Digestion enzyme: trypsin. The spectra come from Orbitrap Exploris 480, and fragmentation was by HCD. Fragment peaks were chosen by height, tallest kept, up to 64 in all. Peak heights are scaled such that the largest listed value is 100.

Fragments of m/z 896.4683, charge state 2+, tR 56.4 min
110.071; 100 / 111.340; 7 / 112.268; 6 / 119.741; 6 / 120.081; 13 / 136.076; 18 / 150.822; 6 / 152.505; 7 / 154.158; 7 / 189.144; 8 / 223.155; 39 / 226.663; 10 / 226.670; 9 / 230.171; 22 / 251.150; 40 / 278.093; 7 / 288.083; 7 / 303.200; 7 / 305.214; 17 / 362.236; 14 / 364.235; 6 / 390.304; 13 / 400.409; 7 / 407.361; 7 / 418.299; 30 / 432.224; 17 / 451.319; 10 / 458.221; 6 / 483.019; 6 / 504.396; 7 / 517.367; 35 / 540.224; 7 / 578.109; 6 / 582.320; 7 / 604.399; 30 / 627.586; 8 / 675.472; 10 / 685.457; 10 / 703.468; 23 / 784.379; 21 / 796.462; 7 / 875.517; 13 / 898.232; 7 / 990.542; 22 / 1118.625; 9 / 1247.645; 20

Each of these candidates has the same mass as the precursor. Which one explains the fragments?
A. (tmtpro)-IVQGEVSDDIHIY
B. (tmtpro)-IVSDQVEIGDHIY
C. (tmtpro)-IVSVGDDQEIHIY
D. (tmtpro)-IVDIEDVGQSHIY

Selected: C, (tmtpro)-IVSVGDDQEIHIY.

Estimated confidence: 99%
Explained peaks: Imm-H at 110.071 | IH internal at 251.150 | IH-CO internal at 223.155 | b2 at 517.367 | b1 at 418.299 | b3 at 604.399 | b4 at 703.468 | b7 at 990.542 | b9 at 1247.645 | Imm-Y at 136.076 | cleaved tag at 305.214 | y3 at 432.224 | a1 at 390.304 | b6 at 875.517 | b4-H2O at 685.457 | a4 at 675.472 | GDD internal at 288.083 | IHI internal at 364.235